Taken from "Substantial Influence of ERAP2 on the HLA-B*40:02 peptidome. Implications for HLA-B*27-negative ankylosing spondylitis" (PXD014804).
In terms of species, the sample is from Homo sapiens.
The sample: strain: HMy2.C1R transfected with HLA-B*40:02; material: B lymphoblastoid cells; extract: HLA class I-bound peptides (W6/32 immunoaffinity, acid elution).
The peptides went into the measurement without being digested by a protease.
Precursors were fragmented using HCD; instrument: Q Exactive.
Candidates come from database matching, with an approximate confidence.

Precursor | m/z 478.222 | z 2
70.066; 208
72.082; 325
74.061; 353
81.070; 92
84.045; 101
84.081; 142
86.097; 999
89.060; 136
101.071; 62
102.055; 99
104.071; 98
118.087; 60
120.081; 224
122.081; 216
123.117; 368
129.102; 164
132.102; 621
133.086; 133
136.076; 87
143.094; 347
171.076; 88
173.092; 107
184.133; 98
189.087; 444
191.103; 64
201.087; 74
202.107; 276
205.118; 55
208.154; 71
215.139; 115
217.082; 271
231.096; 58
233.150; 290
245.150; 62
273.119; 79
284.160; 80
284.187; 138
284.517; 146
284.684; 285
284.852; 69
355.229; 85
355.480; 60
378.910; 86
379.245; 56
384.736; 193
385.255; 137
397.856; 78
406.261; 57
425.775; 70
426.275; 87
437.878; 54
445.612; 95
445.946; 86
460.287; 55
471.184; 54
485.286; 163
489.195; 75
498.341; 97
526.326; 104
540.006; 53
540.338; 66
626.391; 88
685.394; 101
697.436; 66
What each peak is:
* 74.061 = Imm-T
* 84.045 = Imm-E-H2O
* 86.097 = Imm-L/I
* 102.055 = Imm-E
* 120.081 = Imm-F
* 132.102 = y1
* 189.087 = a2
* 215.139 = y2-H2O
* 217.082 = b2
* 233.150 = y2
* 273.119 = internal GNT
* 471.184 = b5-H2O
* 489.195 = b5
Top hit: SEGNTFSTL
Est. probability: 98%
Close rivals: none
Modified residues: none
Explained intensity: 38%
Taxon: Homo sapiens
Measured neutral mass: 954.429 Da